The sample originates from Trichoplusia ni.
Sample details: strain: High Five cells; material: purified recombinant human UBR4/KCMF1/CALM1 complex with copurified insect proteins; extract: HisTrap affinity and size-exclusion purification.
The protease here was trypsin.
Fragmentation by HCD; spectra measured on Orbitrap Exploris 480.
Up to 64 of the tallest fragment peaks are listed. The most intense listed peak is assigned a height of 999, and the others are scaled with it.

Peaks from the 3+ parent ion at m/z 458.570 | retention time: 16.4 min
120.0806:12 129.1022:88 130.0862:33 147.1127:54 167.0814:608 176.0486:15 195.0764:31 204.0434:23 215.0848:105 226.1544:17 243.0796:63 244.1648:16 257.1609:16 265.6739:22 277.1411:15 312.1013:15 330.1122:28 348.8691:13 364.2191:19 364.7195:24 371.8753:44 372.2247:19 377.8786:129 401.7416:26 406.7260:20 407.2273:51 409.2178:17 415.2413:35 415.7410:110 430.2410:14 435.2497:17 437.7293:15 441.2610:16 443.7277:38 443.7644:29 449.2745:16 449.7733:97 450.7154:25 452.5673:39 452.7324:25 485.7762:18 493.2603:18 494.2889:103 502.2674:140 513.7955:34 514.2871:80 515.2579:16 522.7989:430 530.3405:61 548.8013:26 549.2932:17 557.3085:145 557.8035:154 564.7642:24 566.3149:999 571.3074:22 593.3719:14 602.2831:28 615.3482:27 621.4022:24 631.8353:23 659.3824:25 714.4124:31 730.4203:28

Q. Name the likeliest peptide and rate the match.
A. [-18.0106]-EMSGTRAEQRVK [0.85]

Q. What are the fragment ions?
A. y(10)++ = 566.31, y(9)++ = 522.80, y(10)-NH3++ = 557.80, y(10)-H2O++ = 557.31, y(10)+++ = 377.88, a(2) = 215.08, y(8)++ = 494.29, y(1)-H2O = 129.10, y(9)-NH3++ = 514.29, b(2) = 243.08, y(4) = 530.34, y(1) = 147.11, prec-H2O+++ = 452.57, y(9)-H2O++ = 513.80, y(1)-NH3 = 130.09, y(7)++ = 443.76, b(3) = 330.11, y(6) = 730.42, y(5) = 659.38, b(10)++ = 564.76, y(11)++ = 631.84, y(4)++ = 265.67, y(8)-NH3++ = 485.78, y(7)-NH3++ = 435.25, y(4)-NH3++ = 257.16, b(3)-H2O = 312.10, y(9)+++ = 348.87